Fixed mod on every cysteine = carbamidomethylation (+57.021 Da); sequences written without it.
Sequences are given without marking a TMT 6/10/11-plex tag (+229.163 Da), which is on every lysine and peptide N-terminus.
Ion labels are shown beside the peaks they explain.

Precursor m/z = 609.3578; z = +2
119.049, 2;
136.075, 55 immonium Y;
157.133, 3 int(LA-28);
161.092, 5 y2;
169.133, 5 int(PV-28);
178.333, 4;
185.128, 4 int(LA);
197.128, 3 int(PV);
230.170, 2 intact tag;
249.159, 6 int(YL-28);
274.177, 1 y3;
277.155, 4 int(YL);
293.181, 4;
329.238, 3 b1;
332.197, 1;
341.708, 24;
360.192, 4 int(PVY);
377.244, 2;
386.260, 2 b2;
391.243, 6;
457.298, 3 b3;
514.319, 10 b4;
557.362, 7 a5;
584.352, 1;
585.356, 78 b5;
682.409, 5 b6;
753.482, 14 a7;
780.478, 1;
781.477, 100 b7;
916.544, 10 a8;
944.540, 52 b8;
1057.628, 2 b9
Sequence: VGAGAPVYLAA (near certain, 99%)
Molecular formula: C54[13C]4H93N12[15N]O15
Calculated mass: 1216.7019 Da
Error: -0.7 ppm
Share of listed intensity explained: 89%
Cleavages seen: 9 of 10
Observed mass: 1216.701 Da
Order not fixed by the main ion series: none

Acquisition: Organism: Homo sapiens. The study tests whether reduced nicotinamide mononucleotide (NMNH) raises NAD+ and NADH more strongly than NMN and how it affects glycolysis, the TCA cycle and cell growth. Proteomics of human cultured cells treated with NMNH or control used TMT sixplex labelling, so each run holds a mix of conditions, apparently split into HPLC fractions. Sample details: material: cultured cells. The digest was prepared with trypsin. Tandem mass spectra were obtained on Orbitrap Fusion Lumos by means of HCD fragmentation.